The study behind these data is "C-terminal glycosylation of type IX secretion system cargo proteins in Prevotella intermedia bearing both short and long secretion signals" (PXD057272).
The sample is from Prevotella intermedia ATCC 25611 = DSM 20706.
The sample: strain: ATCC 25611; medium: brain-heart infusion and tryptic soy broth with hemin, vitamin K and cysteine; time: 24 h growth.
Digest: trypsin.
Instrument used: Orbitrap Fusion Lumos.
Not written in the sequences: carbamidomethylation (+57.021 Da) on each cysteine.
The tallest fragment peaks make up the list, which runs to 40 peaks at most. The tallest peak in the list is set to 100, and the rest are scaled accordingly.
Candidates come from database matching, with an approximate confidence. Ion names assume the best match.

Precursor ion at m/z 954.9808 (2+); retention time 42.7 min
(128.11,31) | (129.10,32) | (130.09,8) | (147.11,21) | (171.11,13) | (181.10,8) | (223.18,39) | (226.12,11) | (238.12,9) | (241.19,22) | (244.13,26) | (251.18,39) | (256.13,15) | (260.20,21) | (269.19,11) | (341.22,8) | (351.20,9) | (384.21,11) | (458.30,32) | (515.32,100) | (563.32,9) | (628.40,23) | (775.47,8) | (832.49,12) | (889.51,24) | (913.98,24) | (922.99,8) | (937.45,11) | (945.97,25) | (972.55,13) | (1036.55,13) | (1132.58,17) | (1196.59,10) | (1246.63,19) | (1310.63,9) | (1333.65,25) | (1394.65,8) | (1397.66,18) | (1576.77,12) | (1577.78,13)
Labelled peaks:
147.11: y1
260.20: y2
458.30: y4
515.32: y5
628.40: y6
775.47: y7
832.49: y8
889.51: y9
1036.55: y10
1196.59: y11
1310.63: y12
1397.66: y13
269.19: b2
384.21: b3
1394.65: b12
129.10: y1-18
130.09: y1-17
972.55: y10-64
1132.58: y11-64
1246.63: y12-64
1333.65: y13-64
251.18: b2-18
128.11: a1
241.19: a2
922.99: precursor-64^2+
945.97: precursor-18^2+
171.11: int IG
238.12: int GPT-18
244.13: int DK
256.13: int GPT
Shortlist:
#1 [+42.0106]-LLDKSNCM[+15.9949]GGFIGPTIK [85%]
Chemical formula: C83H137N21O26S2; Precursor mass error: -0.8 ppm; Share of listed intensity explained: 81%; Bond coverage: 14 of 16; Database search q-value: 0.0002; Protein's organism: Prevotella intermedia; Residues whose order the peaks leave open: L1-L2, P14-T15